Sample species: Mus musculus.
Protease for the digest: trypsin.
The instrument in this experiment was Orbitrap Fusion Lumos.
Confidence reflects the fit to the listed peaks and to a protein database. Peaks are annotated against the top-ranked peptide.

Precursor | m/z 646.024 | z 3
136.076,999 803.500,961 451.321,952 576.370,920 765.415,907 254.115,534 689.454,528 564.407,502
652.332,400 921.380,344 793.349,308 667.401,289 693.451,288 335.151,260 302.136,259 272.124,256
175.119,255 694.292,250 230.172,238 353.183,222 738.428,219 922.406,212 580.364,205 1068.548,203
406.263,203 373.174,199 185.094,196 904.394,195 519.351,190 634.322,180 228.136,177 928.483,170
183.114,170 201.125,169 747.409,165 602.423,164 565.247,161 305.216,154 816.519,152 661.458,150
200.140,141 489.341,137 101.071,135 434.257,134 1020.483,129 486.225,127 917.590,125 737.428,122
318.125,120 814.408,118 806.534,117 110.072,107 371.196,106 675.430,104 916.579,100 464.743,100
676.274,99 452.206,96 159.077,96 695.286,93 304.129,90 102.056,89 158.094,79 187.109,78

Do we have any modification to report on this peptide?
Yes (a TMTpro tag on the N-terminus and carbamidomethylation on C13).

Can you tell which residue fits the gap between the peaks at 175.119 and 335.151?
Here the gap is 160.032, a match for cysteine (C) with carbamidomethylation with its residue mass of 160.031.

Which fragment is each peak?
175.119: y1, 335.151: y2, 565.247: y4, 694.292: y5, 793.349: y6, 1020.483: y8, 406.263: b1, 519.351: b2, 576.370: b3, 689.454: b4, 803.500: b5, 916.579: b6, 158.094: y1-NH3, 318.125: y2-NH3, 676.274: y5-H2O, 904.394: y7-NH3, 452.206: y7-H2O²⁺, 661.458: a4, 101.071: imm. Q, 102.056: imm. E, 305.216: whole tag

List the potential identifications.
{"(+304.21)-TLGINLVQVETEC(+57.02)R": "99%"}
Apparently also in the isolation window: (+304.21)-EMSLYASLASEK(+304.21), charge 3, m/z 646.36; its peaks: 451.321: y1, 580.364: y2, 652.332: b3, 667.401: y3, 765.415: b4, 928.483: b5